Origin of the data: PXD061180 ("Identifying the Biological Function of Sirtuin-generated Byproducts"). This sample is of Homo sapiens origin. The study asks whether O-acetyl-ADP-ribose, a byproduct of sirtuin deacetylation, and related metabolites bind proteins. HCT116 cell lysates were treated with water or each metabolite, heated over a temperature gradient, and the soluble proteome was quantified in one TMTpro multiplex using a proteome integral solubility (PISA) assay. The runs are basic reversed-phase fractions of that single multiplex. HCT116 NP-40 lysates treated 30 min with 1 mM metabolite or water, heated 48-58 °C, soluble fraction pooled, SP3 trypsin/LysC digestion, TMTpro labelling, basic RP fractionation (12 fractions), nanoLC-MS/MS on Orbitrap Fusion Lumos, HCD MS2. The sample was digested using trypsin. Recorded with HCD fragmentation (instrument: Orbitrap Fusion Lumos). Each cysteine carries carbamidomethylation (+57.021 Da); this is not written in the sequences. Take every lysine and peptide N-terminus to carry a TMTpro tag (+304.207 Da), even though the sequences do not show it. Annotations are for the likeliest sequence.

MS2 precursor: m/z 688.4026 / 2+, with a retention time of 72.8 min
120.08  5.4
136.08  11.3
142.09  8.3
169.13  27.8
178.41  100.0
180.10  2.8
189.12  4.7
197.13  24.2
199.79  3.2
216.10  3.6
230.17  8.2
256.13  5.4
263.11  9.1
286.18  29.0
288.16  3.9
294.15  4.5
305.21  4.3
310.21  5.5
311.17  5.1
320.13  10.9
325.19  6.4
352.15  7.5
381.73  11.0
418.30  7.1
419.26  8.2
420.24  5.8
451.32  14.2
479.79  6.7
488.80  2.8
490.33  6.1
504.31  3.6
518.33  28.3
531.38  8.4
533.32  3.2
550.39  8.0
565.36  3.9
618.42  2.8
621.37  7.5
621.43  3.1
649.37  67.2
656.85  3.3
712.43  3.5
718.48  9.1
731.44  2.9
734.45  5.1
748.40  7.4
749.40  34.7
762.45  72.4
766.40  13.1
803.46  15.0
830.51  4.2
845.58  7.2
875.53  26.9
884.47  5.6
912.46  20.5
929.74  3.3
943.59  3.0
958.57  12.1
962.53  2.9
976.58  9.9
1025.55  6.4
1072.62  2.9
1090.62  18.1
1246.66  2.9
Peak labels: 189.12 [y2+], 286.18 [y3+], 419.26 [b1+], 518.33 [b2+], 649.37 [b3+], 762.45 [b4+], 875.53 [b5+], 976.58 [b6+], 1090.62 [b7+], 958.57 [b6-H2O+], 1072.62 [b7-H2O+], 490.33 [a2+], 621.37 [a3+], 734.45 [a4+], 311.17 [internal-NPV], 305.21 [whole tag]
Likeliest peptide: NVMILTNPVA
Confidence in the match: near certain
Mods: only the fixed ones
Elemental formula: C55[13C]7H107N13[15N]2O17S
Calculated mass: 1374.7866 Da
Precursor mass error: +3.0 ppm
Explained intensity: 39%
Backbone bonds with an ion: 8 of 9
Source protein: Testin (TES, Q9UGI8)
Residues: 90-99
Species: Homo sapiens
Observed mass: 1374.791 Da
Residues the ladder does not order: V9-A10